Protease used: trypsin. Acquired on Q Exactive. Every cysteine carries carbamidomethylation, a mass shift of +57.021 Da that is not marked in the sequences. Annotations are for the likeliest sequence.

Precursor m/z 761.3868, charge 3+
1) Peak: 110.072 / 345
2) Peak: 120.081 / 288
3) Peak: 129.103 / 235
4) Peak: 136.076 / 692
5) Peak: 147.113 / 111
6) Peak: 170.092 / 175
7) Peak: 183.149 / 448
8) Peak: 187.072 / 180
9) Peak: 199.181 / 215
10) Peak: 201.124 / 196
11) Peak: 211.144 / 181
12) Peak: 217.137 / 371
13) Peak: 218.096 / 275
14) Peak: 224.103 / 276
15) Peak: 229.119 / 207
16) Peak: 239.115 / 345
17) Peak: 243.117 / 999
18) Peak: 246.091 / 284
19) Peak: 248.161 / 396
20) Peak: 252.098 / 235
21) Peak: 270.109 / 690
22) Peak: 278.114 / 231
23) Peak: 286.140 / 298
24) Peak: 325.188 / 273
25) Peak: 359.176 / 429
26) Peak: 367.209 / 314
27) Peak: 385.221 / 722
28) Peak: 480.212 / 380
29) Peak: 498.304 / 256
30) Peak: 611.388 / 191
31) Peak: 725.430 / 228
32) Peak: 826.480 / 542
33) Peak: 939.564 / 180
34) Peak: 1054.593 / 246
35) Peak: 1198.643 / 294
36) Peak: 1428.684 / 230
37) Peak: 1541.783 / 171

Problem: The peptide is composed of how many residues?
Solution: 21 residues long.

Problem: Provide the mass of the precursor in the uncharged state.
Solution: The calculation (m/z − 1.00728) × 3 returns 2281.139 Da.

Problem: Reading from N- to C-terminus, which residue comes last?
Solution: Lysine [K].

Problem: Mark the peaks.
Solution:
110.072 imm H
129.103 y1-H2O
147.113 y1
183.149 int PL-CO
201.124 int LD-CO
211.144 int PL
218.096 int NM-CO
229.119 int LD
239.115 int HT
246.091 int NM
248.161 y2
252.098 b3-H2O
270.109 b3
325.188 int PLN
359.176 int LNM
367.209 y3-H2O
385.221 y3
480.212 b5-NH3
498.304 y4
611.388 y5
725.430 y6
826.480 y7
939.564 y8
1054.593 y9
1198.643 y11
1541.783 y14

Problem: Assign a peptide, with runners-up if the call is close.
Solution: DGPLNMILDDGSDLTNLIHTK
Confidence: almost certain, 99%
Other contenders: n/a

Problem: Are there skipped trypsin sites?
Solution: Count: 0.